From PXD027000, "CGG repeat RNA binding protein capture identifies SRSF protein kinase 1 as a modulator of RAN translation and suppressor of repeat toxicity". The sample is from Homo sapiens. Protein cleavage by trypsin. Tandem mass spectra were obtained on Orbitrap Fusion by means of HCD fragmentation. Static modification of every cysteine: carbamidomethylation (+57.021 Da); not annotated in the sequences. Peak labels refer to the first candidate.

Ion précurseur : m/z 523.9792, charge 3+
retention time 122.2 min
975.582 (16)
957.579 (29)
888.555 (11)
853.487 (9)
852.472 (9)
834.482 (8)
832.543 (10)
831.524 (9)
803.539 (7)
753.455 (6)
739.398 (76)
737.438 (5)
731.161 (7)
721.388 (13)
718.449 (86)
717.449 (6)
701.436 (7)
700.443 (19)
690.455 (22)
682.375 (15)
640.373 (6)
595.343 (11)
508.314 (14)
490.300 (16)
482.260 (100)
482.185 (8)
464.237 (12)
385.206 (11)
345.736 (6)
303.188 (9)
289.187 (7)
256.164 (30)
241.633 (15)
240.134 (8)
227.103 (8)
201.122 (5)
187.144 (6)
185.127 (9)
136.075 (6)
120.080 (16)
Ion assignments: y_1+ +R[Label:13C(6)15N(4)] 185.127, y_2+ +A 256.164, y_3+ +E 385.206, y_4+ +P 482.260, y_4++ 241.633, y_5+ +L 595.343, y_6+ +S 682.375, y_7+ +G 739.398, y_8+ +I 852.472, b_4+ 508.314, b_5++ +P 303.188, b_6+ +L 718.449, b_7+ +I 831.524, b_8+ +G 888.555, b_9+ +S 975.582, y_7-H2O+ 721.388, b_4-H2O+ 490.300, b_6-H2O+ 700.443, b_9-H2O+ 957.579, a_6+ 690.455, a_7+ 803.539, SL internal 201.122, PE internal 227.103
Likeliest peptide: ELR[Label:13C(6)15N(4)]VPLIGSLPEAR[Label:13C(6)15N(4)]
Confidence in the match: 99%
Modifications: a heavy SILAC label on R3 and a heavy SILAC label on R14
Formula: C57[13C]12H120N12[15N]8O20
Intensity explained: 80%
Bonds covered: 10 of 13
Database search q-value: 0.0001
Species: Homo sapiens
Precursor neutral mass: 1568.916 Da